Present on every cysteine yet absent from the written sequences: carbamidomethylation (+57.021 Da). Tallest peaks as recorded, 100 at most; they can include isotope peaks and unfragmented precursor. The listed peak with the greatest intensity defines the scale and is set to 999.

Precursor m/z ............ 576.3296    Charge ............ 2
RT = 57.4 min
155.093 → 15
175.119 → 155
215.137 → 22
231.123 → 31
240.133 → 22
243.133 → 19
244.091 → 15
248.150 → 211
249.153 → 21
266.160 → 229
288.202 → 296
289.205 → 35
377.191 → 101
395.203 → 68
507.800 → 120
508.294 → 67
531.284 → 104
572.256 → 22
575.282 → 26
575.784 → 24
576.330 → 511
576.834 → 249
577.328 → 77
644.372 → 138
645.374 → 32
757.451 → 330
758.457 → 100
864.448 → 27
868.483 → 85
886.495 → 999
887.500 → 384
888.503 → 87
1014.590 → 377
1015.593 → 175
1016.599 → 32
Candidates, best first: no peptide assigned
Observed mass: 1150.645 Da

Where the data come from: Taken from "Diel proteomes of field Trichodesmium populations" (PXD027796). Experimental condition: organism: Trichodesmium; material: colonies of mixed morphology; setting: open ocean surface, subtropical Atlantic; extract: SDS protein extract, tryptic digest. Digestion enzyme: trypsin. Data were collected on Q Exactive HF.